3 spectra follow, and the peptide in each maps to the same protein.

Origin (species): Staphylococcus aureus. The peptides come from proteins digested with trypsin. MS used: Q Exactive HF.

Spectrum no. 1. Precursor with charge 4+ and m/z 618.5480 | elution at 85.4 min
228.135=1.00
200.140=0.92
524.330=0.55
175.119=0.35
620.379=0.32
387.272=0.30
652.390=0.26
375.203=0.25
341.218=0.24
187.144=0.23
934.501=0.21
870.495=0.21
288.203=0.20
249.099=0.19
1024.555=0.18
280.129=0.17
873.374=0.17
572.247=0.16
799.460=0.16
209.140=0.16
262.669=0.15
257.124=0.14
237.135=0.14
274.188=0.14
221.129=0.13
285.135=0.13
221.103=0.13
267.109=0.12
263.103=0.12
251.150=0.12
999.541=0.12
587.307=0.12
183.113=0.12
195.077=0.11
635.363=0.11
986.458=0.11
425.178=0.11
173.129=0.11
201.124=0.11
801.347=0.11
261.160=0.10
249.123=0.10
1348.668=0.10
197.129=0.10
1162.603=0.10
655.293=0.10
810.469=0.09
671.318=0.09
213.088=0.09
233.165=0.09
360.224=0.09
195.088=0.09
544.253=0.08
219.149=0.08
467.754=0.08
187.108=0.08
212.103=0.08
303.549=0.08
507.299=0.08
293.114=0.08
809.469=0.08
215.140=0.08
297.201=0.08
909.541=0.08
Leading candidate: GTEHFVSDLHGEYEAFQHVLR
Match probability: 99%
Marked peaks:
y4: 524.330
y1: 175.119
y3: 387.272
y5: 652.390
y7: 870.495
y2: 288.203
b8: 873.374
b5: 572.247
y6: 799.460
y4(2+): 262.669
y8: 999.541
y5-NH3: 635.363
b9: 986.458
b4: 425.178
b14(2+): 801.347
y11: 1348.668
y9: 1162.603
b12(2+): 655.293
b6: 671.318
a5: 544.253

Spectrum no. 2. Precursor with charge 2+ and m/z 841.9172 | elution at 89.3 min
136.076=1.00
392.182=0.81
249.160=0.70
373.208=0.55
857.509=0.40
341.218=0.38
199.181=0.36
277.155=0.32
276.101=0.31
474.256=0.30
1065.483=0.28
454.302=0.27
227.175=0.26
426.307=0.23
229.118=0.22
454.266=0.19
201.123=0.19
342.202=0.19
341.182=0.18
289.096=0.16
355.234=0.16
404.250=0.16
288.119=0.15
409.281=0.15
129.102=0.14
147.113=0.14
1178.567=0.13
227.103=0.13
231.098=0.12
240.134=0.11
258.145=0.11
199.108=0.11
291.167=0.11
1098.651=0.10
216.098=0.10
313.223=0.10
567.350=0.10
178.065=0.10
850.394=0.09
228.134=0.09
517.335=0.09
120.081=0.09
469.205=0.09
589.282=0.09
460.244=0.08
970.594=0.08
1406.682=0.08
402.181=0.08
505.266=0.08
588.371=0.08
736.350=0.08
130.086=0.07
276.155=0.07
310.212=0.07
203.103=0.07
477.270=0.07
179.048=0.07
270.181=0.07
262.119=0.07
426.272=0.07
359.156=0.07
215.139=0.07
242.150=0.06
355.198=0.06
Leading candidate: YLDLLSQNFDTPEK
Match probability: 99%
Marked peaks:
immonium Y: 136.076
b3: 392.182
a2: 249.160
y3: 373.208
b2: 277.155
y4: 474.256
y9: 1065.483
internal LD: 229.118
internal LS: 201.123
internal LDL: 342.202
y1-H2O: 129.102
y1: 147.113
y10: 1178.567
internal PE: 227.103
y2-H2O: 258.145
internal TP: 199.108
internal SQ: 216.098
y7: 850.394
immonium F: 120.081
y5: 589.282
y12: 1406.682
b4: 505.266
y6: 736.350
y1-NH3: 130.086
y2: 276.155
a4: 477.270
internal NF: 262.119
y3-H2O: 355.198
Probably mixed in: IITEGAGALPTAAILSGK, charge 2, m/z 841.99; its peaks: b2 227.175, y3 291.167, y4 404.250, y5 517.335, y6 588.371, y9 857.509, y10 970.594, y12 1098.651

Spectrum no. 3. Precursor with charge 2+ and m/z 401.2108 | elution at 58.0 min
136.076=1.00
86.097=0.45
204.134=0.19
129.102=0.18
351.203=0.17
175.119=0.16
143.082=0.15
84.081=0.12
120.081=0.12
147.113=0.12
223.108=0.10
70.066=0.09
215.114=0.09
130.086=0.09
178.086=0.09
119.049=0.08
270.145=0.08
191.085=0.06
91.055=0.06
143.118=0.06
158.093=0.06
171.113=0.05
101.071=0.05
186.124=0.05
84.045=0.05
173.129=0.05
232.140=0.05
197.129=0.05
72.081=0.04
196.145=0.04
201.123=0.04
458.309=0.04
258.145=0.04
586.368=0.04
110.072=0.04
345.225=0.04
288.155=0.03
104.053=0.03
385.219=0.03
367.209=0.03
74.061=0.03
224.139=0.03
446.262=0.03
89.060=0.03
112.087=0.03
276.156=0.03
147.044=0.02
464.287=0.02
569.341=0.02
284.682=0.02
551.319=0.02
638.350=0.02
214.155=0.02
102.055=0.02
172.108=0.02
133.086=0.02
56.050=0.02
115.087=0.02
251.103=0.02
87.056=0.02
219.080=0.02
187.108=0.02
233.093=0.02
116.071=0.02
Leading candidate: YSSLFGK
Match probability: 99%
Marked peaks:
immonium Y: 136.076
immonium L/I: 86.097
y2: 204.134
y1-H2O: 129.102
y3: 351.203
immonium K-NH3: 84.081
immonium F: 120.081
y1: 147.113
a2: 223.108
y1-NH3: 130.086
internal SSL-H2O: 270.145
y2-H2O: 186.124
internal SL-CO: 173.129
internal SL: 201.123
internal SSL: 288.155
y4: 464.287
y5: 551.319
y6: 638.350
b2: 251.103
y2-NH3: 187.108
b2-H2O: 233.093

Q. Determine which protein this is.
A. Fructose-1,6-bisphosphatase class 3 (fbp, Q99RB9).

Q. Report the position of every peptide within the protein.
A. YLDLLSQNFDTPEK (13-26), GTEHFVSDLHGEYEAFQHVLR (43-63), YSSLFGK (484-490).

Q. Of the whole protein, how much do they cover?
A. 6% coverage, from 42 of 654 residues.